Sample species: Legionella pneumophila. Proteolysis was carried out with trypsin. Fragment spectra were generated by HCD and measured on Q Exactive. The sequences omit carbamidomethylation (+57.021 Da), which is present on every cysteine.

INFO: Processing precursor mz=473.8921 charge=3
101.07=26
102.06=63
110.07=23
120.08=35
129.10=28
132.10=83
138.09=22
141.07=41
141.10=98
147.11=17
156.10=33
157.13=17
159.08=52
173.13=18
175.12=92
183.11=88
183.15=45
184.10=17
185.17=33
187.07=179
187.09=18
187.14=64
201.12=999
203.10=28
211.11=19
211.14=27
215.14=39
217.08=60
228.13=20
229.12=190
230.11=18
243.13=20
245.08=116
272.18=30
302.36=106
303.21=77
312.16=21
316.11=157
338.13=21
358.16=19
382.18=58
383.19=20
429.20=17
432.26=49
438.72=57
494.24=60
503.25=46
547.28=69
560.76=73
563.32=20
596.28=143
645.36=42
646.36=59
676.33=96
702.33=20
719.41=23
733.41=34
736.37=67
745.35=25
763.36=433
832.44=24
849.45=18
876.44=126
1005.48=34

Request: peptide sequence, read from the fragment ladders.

Precursor (3+) at m/z 473.8921: neutral mass 1418.654 Da.

From a start of water plus a proton (19.018), the y ions read from the C-terminal end:
y1 175.12: +156.10 = R
y2 303.21: +128.09 = K
y3 432.26: +129.05 = E
y4 547.28: +115.02 = D
y5 676.33: +129.05 = E
y6 763.36: +87.03 = S
y7 876.44: +113.08 = L/I
y8 1005.48: +129.04 = E
From the end of the y ladder to the whole peptide (MH+): 414.18 = a gap, not read here

Reading, N- to C-terminus: {414.18}ELSEDEKR (unresolved stretches are given as masses). Read L as L or I.

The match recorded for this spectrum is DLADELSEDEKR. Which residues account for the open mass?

DLAD weighs 414.175, for the gap of 414.18.
Peptide mass: 1418.653 Da (calculated).

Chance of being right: 99%
Fragment matches: 175.12 (y1 +R); 303.21 (y2 +K); 432.26 (y3 +E); 547.28 (y4 +D); 676.33 (y5 +E); 763.36 (y6 +S); 382.18 (y6 2+); 876.44 (y7 +L); 438.72 (y7 2+); 1005.48 (y8 +E); 503.25 (y8 2+); 560.76 (y9 2+ +D); 596.28 (y10 2+ +A); 229.12 (b2 +DL); 745.35 (y6-H2O); 494.24 (y8-H2O 2+); 211.11 (b2-H2O); 201.12 (a2); 159.08 (AD-CO internal); 187.07 (AD internal); 215.14 (EL-CO internal); 217.08 (SE internal); 243.13 (EL internal); 245.08 (DE internal); 316.11 (ADE internal); 358.16 (DEL internal); 429.20 (LADE internal); 102.06 (immonium E)